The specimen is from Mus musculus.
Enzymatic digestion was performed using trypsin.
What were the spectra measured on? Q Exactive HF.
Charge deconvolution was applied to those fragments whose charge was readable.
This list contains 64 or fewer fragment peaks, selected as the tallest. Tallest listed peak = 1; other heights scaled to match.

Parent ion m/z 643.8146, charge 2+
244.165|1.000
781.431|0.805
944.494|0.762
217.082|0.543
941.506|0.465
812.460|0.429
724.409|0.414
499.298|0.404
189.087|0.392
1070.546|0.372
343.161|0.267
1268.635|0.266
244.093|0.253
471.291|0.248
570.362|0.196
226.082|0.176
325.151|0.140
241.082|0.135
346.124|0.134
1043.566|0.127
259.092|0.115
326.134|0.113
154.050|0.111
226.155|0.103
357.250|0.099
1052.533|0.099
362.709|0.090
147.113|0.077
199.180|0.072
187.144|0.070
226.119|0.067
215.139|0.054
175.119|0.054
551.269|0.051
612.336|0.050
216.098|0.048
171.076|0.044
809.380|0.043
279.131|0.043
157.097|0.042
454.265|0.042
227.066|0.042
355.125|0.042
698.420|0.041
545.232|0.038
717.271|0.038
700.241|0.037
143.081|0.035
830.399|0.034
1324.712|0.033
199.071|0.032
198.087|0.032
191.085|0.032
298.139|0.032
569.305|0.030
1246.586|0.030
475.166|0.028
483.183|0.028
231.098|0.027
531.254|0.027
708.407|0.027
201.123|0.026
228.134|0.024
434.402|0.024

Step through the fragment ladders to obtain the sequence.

With a charge of 2+, the precursor at m/z 643.8146 amounts to 1285.615 Da as a neutral molecule.

For the y series, read from the C-terminus and start from water plus a proton (19.018):
y1 147.113: +128.095 = K
y2 244.165: +97.052 = P
y3 357.250: +113.085 = L/I
y4 471.291: +114.041 = N
y5 570.362: +99.071 = V
y6 698.420: +128.058 = Q
y7 812.460: +114.040 = N
y8 941.506: +129.046 = E
y9 1070.546: +129.040 = E
Between the last y ion and the whole peptide (MH+): 216.08 = maybe C + L/I, or D + T, or E + S; order not shown

Series: b; read from: N-terminus; start: a proton (1.007):
b2 217.082: +216.075 = maybe C + L/I, or D + T, or E + S; order not shown
b3 346.124: +129.042 = E
b4 475.166: +129.042 = E
b6 717.271: +242.105 = maybe N + Q; order not shown

Reading, N- to C-terminus: (216.075 Da)EENQVNLPK (unresolved stretches are given as masses). Leu and Ile weigh the same, so both are written L.

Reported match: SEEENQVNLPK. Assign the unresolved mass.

216.075 Da is SE, whose residues add up to 216.075.
Whole peptide: calculated 1285.615 Da, measured 1285.615.

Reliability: 99%
Interpreted peaks:
244.165  y2
217.082  b2
941.506  y8
812.460  y7
189.087  a2
1070.546  y9
244.093  int(EN)
471.291  y4
570.362  y5
226.082  int(EN-18)
241.082  int(EE-18)
346.124  b3
259.092  int(EE)
226.155  y2-18
357.250  y3
1052.533  y9-18
147.113  y1
216.098  int(EN-28)
454.265  y4-17
698.420  y6
717.271  b6
700.241  b6-17
199.071  b2-18
475.166  b4
231.098  int(EE-28)
228.134  int(QV)